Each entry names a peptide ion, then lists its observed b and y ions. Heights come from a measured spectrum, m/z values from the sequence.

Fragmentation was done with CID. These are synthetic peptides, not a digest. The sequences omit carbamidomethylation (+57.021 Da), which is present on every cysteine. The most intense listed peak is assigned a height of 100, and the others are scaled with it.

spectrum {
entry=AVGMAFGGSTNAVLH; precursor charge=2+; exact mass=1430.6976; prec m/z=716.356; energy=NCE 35
# m/z|abundance|Annotation
228.134|3|b3
269.161|3|y2
359.175|6|b4
368.229|5|y3
371.198|1|y7++
428.220|1|y9++
430.212|14|b5
439.266|5|y4
537.272|5|y11++
553.309|10|y5
577.280|30|b6
602.793|6|y12++
631.303|38|y13++
634.302|12|b7
654.357|17|y6
680.838|5|y14++
691.323|8|b8
741.389|13|y7
778.355|6|b9
798.410|32|y8
855.432|100|y9
879.403|2|b10
993.446|2|b11
1002.500|78|y10
1064.483|5|b12
1073.537|40|y11
1163.551|4|b13
1204.578|1|y12
1261.599|6|y13
1276.635|6|b14
}

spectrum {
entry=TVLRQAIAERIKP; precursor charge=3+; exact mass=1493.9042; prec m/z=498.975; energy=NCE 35
# m/z|abundance|Annotation
201.123|2|b2
244.166|1|y2
257.179|2|y4++
299.687|1|b5++
314.207|1|b3
335.206|3|b6++
357.219|2|y6++
357.250|2|y3
391.748|1|b7++
413.761|2|y7++
427.266|1|b8++
449.279|1|y8++
470.309|2|b4
513.309|1|y9++
513.351|1|y4
569.838|4|b10++
591.359|3|y10++
598.367|6|b5
626.380|5|b11++
642.393|3|y5
647.901|15|y11++
669.404|10|b6
690.428|100|b12++
697.436|1|y12++
713.430|12|y6
782.488|2|b7
826.515|2|y7
853.525|1|b8
897.552|1|y8
982.568|1|b9
1025.610|1|y9
1138.669|1|b10
}

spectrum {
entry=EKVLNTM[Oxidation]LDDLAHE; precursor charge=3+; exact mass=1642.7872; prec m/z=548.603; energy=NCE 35
# m/z|abundance|Annotation
179.110|1|b3++
235.124|1|y4++
258.145|2|b2
285.119|20|y2
292.637|2|y5++
292.674|2|b5++
343.198|2|b6++
350.151|5|y6++
356.156|30|y3
357.213|6|b3
406.693|17|y7++
416.715|6|b7++
469.241|14|y4
470.297|14|b4
473.257|9|b8++
480.211|18|y8++
530.734|100|y9++
530.771|100|b9++
584.267|41|y5
584.340|41|b5
587.756|32|y10++
588.284|24|b10++
644.298|14|y11++
644.826|14|b11++
680.345|4|b12++
685.388|6|b6
693.832|33|y12++
699.294|62|y6
748.874|15|b13++
757.880|2|y13++
812.378|45|y7
832.423|5|b7
945.507|1|b8
959.414|3|y8
1060.462|1|y9
1060.534|1|b9
1174.505|1|y10
1175.561|1|b10
}

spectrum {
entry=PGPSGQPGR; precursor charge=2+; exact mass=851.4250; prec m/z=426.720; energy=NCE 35
# m/z|abundance|Annotation
155.081|8|b2
175.119|3|y1
229.130|1|y4++
232.140|2|y2
252.134|2|b3
301.156|3|y6++
329.193|24|y3
339.166|5|b4
349.683|100|y7++
378.193|28|y8++
457.252|8|y4
514.273|18|y5
524.246|12|b6
601.305|7|y6
621.299|1|b7
678.321|2|b8
698.358|24|y7
755.379|19|y8
}

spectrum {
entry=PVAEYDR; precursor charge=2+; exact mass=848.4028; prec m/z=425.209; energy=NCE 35
# m/z|abundance|Annotation
175.119|30|y1
197.128|21|b2
268.166|5|b3
290.146|2|y2
327.148|1|y5++
376.682|8|y6++
397.208|43|b4
453.209|9|y3
560.271|1|b5
582.252|10|y4
653.289|100|y5
675.298|8|b6
752.357|8|y6
}

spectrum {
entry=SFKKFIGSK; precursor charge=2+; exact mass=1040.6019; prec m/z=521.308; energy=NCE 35
# m/z|abundance|Annotation
147.113|1|y1
202.629|1|y4++
234.145|4|y2
235.108|7|b2
246.152|1|b4++
276.163|4|y5++
291.166|19|y3
340.211|1|y6++
363.203|5|b3
404.250|92|y4
404.258|92|y7++
404.739|92|b7++
448.255|5|b8++
477.792|26|y8++
491.298|9|b4
551.319|57|y5
638.366|8|b5
679.414|100|y6
751.450|18|b6
807.509|52|y7
808.472|25|b7
895.504|13|b8
954.577|1|y8
}

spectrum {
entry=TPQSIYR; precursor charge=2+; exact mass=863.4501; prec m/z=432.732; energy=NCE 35
# m/z|abundance|Annotation
175.119|9|y1
199.108|12|b2
269.653|1|y4++
327.166|2|b3
333.682|16|y5++
338.182|20|y2
382.208|100|y6++
414.198|6|b4
451.266|8|y3
527.282|2|b5
538.298|39|y4
666.357|40|y5
690.346|2|b6
763.410|4|y6
}